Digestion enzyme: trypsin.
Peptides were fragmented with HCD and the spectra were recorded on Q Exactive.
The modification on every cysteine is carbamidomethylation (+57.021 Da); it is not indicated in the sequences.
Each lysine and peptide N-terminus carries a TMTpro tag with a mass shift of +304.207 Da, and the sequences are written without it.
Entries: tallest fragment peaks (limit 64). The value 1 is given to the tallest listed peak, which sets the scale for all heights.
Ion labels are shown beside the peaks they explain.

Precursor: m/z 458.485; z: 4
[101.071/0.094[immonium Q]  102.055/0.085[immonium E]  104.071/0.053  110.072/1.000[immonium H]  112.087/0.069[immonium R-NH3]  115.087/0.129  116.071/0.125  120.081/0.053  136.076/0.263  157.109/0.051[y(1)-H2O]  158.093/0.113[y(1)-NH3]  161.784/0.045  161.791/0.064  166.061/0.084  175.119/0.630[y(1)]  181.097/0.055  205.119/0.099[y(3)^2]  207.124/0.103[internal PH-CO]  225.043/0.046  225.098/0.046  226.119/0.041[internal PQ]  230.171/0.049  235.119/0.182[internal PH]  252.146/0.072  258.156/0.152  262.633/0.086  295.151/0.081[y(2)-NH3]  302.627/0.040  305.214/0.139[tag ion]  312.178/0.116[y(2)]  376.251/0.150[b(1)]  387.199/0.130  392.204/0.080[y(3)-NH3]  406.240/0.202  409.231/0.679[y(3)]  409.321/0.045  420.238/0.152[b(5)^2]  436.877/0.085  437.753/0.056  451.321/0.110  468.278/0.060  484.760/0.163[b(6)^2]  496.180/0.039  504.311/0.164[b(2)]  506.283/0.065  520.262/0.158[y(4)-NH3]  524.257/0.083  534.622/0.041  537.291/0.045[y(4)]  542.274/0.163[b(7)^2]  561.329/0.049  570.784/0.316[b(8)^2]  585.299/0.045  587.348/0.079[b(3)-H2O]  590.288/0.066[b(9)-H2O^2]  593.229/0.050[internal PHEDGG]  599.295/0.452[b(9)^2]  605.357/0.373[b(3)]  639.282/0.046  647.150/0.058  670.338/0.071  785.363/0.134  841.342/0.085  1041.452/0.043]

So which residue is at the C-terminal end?
Arginine, R.

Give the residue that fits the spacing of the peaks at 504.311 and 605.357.
The two peaks differ by 101.046; this matches threonine (T), residue mass 101.048.

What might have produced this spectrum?
AQTPHEDGGPQPHR
Confidence: 99%
Other contenders: -

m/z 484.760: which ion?
That peak, m/z 484.760, is b(6)^2: the first 6 residues (AQTPHE), charge 2+.

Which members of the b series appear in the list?
b1, b2, b3, b5, b6, b7, b8 and b9.

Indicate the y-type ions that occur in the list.
y1, y2, y3 and y4.